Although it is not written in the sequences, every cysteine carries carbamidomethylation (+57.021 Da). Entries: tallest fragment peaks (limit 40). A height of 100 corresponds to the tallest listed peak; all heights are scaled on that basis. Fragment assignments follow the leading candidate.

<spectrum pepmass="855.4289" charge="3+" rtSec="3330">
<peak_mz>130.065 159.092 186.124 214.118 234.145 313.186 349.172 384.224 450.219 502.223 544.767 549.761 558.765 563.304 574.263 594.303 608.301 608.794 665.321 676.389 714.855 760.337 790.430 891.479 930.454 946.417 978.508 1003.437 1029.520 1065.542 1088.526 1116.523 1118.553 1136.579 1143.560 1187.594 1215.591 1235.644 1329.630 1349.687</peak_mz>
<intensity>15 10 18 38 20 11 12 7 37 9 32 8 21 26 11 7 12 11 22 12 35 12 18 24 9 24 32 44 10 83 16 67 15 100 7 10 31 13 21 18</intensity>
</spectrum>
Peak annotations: 159.09 [imm(W)]; 186.12 [int VN-CO]; 214.12 [int VN]; 234.15 [y2]; 313.19 [int VNV]; 349.17 [y3]; 384.22 [int GIVN]; 450.22 [y4]; 502.22 [b9++]; 549.76 [b10-H2O++]; 558.77 [b10++]; 563.30 [y5]; 574.26 [b6]; 608.30 [b11++]; 665.32 [b12++]; 676.39 [y6]; 714.86 [b13++]; 760.34 [b7]; 790.43 [y7]; 891.48 [y8]; 946.42 [b8]; 978.51 [y9]; 1003.44 [b9]; 1065.54 [y10]; 1088.53 [a10]; 1116.52 [b10]; 1136.58 [y11]; 1187.59 [a11]; 1215.59 [b11]; 1235.64 [y12]; 1329.63 [b12]; 1349.69 [y13]
Putative IDs: {"AN(+0.98)SSGRWWGIVNVASSTNLLTDSK": "99%"}
Chemical formula: C111H174N32O38 | Calculated monoisotopic mass: 2563.2667 Da | Error: -0.7 ppm | Intensity explained: 88% | Bonds covered: 17 of 23 | From protein: Proto-oncogene Wnt-1 (WNT1, P04628) | Location: 28-51 | Neutral mass: 2563.265 Da | Order not shown by the fragments: A1-R6, S23-K24

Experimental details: Species sampled: Homo sapiens. The spectra were recorded with HCD fragmentation.